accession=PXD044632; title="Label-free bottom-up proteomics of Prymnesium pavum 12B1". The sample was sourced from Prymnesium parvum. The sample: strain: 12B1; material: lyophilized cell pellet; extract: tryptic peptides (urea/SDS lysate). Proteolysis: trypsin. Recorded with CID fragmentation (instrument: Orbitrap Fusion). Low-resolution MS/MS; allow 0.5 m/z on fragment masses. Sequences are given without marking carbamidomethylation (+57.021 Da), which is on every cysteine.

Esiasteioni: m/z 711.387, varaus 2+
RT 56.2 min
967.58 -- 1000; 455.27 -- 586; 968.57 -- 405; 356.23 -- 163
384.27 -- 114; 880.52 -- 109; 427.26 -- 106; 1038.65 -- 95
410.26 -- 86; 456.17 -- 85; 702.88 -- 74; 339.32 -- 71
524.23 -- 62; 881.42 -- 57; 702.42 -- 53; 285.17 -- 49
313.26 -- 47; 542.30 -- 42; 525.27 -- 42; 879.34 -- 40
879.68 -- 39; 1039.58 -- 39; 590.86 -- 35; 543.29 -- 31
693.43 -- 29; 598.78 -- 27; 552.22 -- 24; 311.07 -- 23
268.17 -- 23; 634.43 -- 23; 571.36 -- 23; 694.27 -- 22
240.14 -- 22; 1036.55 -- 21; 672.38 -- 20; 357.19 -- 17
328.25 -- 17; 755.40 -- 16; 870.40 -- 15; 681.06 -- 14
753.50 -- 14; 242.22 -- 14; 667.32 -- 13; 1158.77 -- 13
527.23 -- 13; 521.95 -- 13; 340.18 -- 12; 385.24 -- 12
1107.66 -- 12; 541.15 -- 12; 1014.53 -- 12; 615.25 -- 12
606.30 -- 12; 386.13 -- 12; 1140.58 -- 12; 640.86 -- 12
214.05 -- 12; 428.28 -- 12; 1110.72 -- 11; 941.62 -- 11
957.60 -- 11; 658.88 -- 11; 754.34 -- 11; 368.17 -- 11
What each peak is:
967.58  y9
1038.65  y10 +A
590.86  y12++ +AA
313.26  b4
384.27  b5 +A
455.27  b6 +A
552.22  b7 +P
285.17  a4
356.23  a5
702.42  prec-H2O++
385.24  b5 isotope
456.17  b6 isotope
968.57  y9 isotope
1039.58  y10 isotope
Plausible peptides:
* AAVAAAPPPASELTR	probable, 90%
Molecular formula: C62H104N18O20; Calculated mass: 1420.7674 Da; Explained intensity: 67%; Species: Prymnesium parvum; Neutral mass: 1420.759 Da